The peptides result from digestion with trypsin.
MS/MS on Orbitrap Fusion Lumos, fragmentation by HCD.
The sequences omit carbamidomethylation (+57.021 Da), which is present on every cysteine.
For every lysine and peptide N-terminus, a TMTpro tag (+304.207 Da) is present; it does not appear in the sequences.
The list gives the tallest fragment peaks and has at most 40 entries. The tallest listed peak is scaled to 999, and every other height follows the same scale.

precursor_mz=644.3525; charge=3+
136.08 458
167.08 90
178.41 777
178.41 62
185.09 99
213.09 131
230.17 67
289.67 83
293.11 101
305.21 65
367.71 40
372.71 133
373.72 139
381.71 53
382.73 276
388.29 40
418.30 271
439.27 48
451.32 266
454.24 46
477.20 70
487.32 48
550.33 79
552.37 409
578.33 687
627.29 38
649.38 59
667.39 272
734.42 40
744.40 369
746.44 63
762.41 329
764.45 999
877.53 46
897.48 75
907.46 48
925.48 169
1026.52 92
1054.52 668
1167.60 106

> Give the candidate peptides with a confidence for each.
LCPSYELPDTK
ID confidence: 99%
Other contenders: none close

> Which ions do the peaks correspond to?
{"imm Y": 136.08, "internal PS-H2O": 167.08, "internal PS": 185.09, "internal PD": 213.09, "internal YE": 293.11, "whole tag": 305.21, "y4-H2O++": 373.72, "y4++": 382.73, "b1": 418.30, "y5++": 439.27, "y1": 451.32, "internal PSYE": 477.20, "a2": 550.33, "y2": 552.37, "b2": 578.33, "y3-H2O": 649.38, "y3": 667.39, "a4": 734.42, "b4-H2O": 744.40, "y4-H2O": 746.44, "b4": 762.41, "y4": 764.45, "y5": 877.53, "a5": 897.48, "b5-H2O": 907.46, "b5": 925.48, "a6": 1026.52, "b6": 1054.52, "b7": 1167.60}

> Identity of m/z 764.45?
The ion at m/z 764.45 is y4, corresponding to the last 4 residues (PDTK), charge 1+.